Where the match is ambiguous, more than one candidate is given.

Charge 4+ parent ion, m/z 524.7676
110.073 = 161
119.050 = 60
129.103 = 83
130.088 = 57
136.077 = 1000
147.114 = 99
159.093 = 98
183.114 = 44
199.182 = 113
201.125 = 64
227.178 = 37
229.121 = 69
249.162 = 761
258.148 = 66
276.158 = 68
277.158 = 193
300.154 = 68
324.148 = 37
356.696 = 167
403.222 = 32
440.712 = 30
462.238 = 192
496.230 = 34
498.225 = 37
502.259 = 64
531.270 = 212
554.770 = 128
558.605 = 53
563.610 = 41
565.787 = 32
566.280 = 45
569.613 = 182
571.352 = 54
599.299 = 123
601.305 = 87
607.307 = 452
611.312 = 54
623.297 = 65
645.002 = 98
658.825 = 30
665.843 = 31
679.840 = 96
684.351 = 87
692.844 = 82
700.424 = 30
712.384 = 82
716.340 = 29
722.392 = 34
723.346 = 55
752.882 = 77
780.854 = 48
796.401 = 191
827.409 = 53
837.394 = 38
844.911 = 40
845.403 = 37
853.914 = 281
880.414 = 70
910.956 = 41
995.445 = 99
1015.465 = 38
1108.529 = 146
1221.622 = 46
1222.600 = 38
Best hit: YLLDSHRPVGMDIHWEK (near certain)
Elemental formula: C95H142N26O26S
Theoretical neutral mass: 2095.0309 Da
Error: +4.9 ppm
Intensity explained: 78%
Bonds covered: 12 of 16
Observed mass: 2095.041 Da
Ions assigned:
136.077	immonium Y
249.162	a2
607.307	y15 3+
853.914	y14 2+
531.270	y13 3+
277.158	b2
462.238	y3
796.401	y13 2+
569.613	y14 3+
356.696	y5 2+
110.073	immonium H
599.299	y4
199.182	int. LL-CO
147.114	y1
159.093	immonium W
645.002	y16 3+
684.351	y11 2+
129.103	y1-H2O
692.844	b12 2+
712.384	y5
752.882	y12 2+
229.121	int. LD
276.158	y2
300.154	y4 2+
258.148	y2-H2O
201.125	int. LD-CO
502.259	y12 3+
130.088	y1-NH3
827.409	y6
566.280	int. IHWE
910.956	b15 2+
844.911	y14-H2O 2+
845.403	y14-NH3 2+
324.148	int. HW
227.178	int. LL
496.230	int. DSHR

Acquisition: Species of origin: Homo sapiens. Dissociation method: HCD.